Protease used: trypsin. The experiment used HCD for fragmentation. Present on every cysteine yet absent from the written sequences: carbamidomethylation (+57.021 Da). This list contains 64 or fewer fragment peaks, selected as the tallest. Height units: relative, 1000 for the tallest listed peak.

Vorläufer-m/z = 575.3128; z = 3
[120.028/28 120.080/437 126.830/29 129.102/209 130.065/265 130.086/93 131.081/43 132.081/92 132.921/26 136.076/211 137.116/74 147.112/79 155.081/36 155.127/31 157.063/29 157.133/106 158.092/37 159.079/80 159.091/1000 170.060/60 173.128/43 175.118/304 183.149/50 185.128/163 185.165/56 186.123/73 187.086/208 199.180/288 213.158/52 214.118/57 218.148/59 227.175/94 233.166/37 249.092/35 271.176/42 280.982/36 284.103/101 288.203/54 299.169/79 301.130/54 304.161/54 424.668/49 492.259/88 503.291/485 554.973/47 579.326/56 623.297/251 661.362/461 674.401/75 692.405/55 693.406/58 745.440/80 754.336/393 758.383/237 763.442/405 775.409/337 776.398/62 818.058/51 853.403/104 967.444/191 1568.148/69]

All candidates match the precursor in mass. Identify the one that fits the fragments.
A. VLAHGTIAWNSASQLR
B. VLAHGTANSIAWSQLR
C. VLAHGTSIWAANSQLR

A, namely VLAHGTIAWNSASQLR. Matched b and y ion counts: 9 for A, 6 for B and 6 for C.

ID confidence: 99%
Fragment annotation: 175.118 = y1 | 288.203 = y2 | 503.291 = y4 | 661.362 = y6 | 775.409 = y7 | 213.158 = b2 | 579.326 = b6 | 692.405 = b7 | 763.442 = b8 | 158.092 = y1-NH3 | 271.176 = y2-NH3 | 758.383 = y7-NH3 | 674.401 = b7-H2O | 745.440 = b8-H2O | 185.165 = a2 | 157.133 = internal LA-CO | 185.128 = internal LA | 301.130 = internal WN | 159.091 = imm W